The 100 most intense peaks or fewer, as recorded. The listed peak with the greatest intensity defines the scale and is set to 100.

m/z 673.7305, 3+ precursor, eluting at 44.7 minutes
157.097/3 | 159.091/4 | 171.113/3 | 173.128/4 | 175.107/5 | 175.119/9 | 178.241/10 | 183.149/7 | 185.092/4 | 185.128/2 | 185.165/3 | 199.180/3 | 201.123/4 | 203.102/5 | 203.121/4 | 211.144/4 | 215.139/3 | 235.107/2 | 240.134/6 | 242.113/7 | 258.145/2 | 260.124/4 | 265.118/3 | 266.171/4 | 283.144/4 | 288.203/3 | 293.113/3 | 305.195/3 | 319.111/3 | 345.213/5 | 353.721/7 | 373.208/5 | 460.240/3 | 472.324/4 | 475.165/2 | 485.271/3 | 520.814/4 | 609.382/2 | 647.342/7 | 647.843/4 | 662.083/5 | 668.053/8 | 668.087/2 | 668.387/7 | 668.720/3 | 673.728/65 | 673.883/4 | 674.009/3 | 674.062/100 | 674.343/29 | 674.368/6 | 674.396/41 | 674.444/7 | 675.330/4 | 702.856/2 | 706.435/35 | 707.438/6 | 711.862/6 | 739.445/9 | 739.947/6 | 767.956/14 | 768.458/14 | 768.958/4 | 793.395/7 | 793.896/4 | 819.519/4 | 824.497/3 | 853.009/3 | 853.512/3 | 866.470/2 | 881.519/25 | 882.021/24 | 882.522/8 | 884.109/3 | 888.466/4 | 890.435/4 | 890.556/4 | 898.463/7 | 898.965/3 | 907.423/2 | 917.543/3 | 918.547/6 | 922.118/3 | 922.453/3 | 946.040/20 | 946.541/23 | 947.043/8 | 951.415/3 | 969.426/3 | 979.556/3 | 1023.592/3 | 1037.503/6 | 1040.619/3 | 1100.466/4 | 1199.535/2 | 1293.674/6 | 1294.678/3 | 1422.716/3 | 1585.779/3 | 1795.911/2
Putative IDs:
#1 KEGGLGPLNIPLLADVTRR, near certain, 99%
Modifications: none | Elemental formula: C89H155N27O26 | Calculated monoisotopic mass: 2018.1637 Da | Error: +3.0 ppm | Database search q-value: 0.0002 | Taxon: Homo sapiens
Fragment ions:
mz,ion
674.062,precursor³⁺ M+1
673.728,precursor³⁺
674.396,precursor³⁺ M+2
881.519,y17²⁺
882.021,y17²⁺ M+1
946.541,y18²⁺ M+1
946.040,y18²⁺
768.458,y14²⁺ M+1
767.956,y14²⁺
175.119,y1
739.445,y13²⁺
668.053,precursor-NH3³⁺
882.522,y17²⁺ M+2
947.043,y18²⁺ M+2
668.387,precursor-NH3³⁺ M+1
240.134,b2-H2O
739.947,y13²⁺ M+1
266.171,y4²⁺
768.958,y14²⁺ M+2
520.814,y9²⁺
1023.592,y9-NH3
485.271,b5
1040.619,y9
668.720,precursor-NH3³⁺ M+2
853.512,y16²⁺ M+1
979.556,b10
824.497,y15²⁺
853.009,y16²⁺
258.145,b2
866.470,b9

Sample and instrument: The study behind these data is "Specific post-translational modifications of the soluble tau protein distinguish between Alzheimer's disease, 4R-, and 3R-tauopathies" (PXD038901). Source organism: Homo sapiens. Experimental condition: material: post mortem brain cortex. Proteins were cut into peptides with trypsin. The measurements used Orbitrap Fusion Lumos as the mass spectrometer and HCD for fragmentation.